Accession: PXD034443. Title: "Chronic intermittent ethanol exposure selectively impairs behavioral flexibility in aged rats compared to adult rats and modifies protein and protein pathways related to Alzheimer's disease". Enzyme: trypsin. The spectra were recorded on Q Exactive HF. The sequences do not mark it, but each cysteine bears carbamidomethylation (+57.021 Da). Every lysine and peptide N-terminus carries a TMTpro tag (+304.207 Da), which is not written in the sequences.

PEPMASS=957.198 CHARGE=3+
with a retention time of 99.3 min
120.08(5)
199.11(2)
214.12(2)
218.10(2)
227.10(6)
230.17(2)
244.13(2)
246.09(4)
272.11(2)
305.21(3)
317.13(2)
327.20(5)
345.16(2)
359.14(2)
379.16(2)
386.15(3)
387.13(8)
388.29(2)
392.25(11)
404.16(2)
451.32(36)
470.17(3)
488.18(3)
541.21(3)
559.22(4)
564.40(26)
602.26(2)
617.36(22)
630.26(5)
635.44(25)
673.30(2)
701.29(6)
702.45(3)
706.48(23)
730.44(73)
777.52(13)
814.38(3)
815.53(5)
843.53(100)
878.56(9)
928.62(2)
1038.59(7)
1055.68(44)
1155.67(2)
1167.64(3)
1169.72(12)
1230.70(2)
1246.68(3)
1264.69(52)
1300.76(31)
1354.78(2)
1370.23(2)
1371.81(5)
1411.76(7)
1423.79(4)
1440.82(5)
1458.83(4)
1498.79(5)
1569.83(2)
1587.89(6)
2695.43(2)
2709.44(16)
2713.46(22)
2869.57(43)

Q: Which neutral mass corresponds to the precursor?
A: Taking the proton mass 1.00728 off the m/z and then multiplying by 3 gives 2868.572 Da.

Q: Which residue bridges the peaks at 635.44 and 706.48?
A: It works out to 71.04, which fits alanine (A) (residue mass 71.04).

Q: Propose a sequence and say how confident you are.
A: SPQLILVNMASFPECTAAAIK
Match probability: 0.99
Alternatives: none

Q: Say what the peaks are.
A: 120.08 (imm(F)) | 199.11 (int PE-CO) | 214.12 (int VN) | 218.10 (int NM-CO) | 227.10 (int PE) | 244.13 (int TAA) | 246.09 (int NM) | 305.21 (whole tag) | 317.13 (int NMA) | 327.20 (int LVN) | 345.16 (int VNM) | 387.13 (int PEC) | 392.25 (b1) | 404.16 (int NMAS) | 451.32 (y1) | 488.18 (int PECT) | 559.22 (int PECTA) | 564.40 (y2) | 617.36 (b3) | 630.26 (int PECTAA) | 635.44 (y3) | 702.45 (a4) | 706.48 (y4) | 730.44 (b4) | 777.52 (y5) | 815.53 (a5) | 843.53 (b5) | 878.56 (y6) | 1038.59 (y7) | 1055.68 (b7) | 1167.64 (y8) | 1169.72 (b8) | 1246.68 (y9-H2O) | 1264.69 (y9) | 1300.76 (b9) | 1354.78 (b10-NH3) | 1371.81 (b10) | 1411.76 (y10) | 1440.82 (b11-H2O) | 1458.83 (b11) | 1498.79 (y11) | 1569.83 (y12) | 1587.89 (b12-H2O) | 2869.57 (parent)

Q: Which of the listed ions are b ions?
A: b1, b3, b4, b5, b7, b8, b9, b10 and b11.

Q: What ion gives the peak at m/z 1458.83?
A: m/z 1458.83 is due to b11, that is, the first 11 residues (SPQLILVNMAS), charge 1+.